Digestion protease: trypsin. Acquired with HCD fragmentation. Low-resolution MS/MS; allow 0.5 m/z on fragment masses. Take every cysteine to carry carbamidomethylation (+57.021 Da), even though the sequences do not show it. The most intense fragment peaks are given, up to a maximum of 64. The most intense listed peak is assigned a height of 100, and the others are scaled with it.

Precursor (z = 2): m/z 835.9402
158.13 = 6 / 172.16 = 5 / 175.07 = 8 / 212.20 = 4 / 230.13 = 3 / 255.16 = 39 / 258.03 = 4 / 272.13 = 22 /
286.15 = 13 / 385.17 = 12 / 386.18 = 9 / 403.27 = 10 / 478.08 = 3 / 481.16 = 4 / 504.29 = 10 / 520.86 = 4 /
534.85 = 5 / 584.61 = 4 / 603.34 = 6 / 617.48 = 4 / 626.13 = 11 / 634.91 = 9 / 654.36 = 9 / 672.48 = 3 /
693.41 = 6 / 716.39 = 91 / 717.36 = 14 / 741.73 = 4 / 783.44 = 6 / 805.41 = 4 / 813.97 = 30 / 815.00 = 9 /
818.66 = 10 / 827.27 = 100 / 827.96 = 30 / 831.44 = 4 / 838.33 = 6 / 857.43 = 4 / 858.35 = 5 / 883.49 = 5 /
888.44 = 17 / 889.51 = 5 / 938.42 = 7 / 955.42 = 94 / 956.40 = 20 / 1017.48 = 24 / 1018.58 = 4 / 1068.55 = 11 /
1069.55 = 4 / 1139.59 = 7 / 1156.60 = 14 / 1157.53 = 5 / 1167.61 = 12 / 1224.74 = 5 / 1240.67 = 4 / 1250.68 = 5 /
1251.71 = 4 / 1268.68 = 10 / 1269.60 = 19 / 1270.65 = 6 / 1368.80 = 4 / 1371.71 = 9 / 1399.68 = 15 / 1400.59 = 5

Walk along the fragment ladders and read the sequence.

Precursor at m/z 835.9402 and 2+, hence neutral mass 1669.866 Da.

y ions in order from the C-terminus, measured from water plus a proton (19.018):
y1 175.07: +156.05 = R
y2 272.13: +97.06 = P
y3 403.27: +131.14 = M
y4 504.29: +101.02 = T
y5 603.34: +99.05 = V
y6 716.39: +113.05 = L/I
y7 831.44: +115.05 = D
y8 888.44: +57.00 = G
y9 1017.48: +129.04 = E
Taking the last y ion from MH+ leaves 653.39 = residues not identified by this step

The b series goes from the N-terminus, and its starting value is a proton (1.007):
b2 172.16: +171.15 = a gap that could be G + N
b3 286.15: +113.99 = N
b4 385.17: +99.02 = V
b6 654.36: +269.19 = a gap that could be L/I + R
b7 783.44: +129.08 = E
b9 955.42: +171.98 = a gap that could be A + T, or D + G
b10 1068.55: +113.13 = L/I
b11 1167.61: +99.06 = V
b12 1268.68: +101.07 = T
b13 1399.68: +131.00 = M
How far from the last b ion to MH+ minus water? 253.18 = a gap that could be P + R

That gives [171.15]NV[269.19]EGDLVTMPR; these steps do not settle the rest. Mass does not tell L from I, so L stands for either.

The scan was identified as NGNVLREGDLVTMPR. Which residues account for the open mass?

NG weighs 171.064, for the gap of 171.15.
LR weighs 269.185, for the gap of 269.19.
Calculated mass 1669.857 Da; observed 1669.866 Da.

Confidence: very strong, 99%
Fragment ions:
* 175.07 = y1
* 272.13 = y2
* 403.27 = y3
* 504.29 = y4
* 603.34 = y5
* 716.39 = y6
* 831.44 = y7
* 888.44 = y8
* 1017.48 = y9
* 693.41 = y12^2
* 172.16 = b2
* 286.15 = b3
* 385.17 = b4
* 654.36 = b6
* 783.44 = b7
* 955.42 = b9
* 1068.55 = b10
* 1167.61 = b11
* 1268.68 = b12
* 1399.68 = b13
* 158.13 = y1-17
* 255.16 = y2-17
* 1156.60 = y10-17
* 1269.60 = y11-17
* 1368.80 = y12-17
* 481.16 = b5-17
* 938.42 = b9-17
* 1250.68 = b12-18
* 258.03 = a3
* 1139.59 = a11
* 1240.67 = a12
* 1371.71 = a13
* 634.91 = b12^2 or y11-18^2
* 827.27 = precursor-18^2
* 717.36 = y6 iso1
* 889.51 = y8 iso1
* 956.40 = b9 iso1
* 1018.58 = y9 iso1
* 1069.55 = b10 iso1
* 1157.53 = y10-17 iso1
* 1270.65 = y11-17 iso1
* 1400.59 = b13 iso1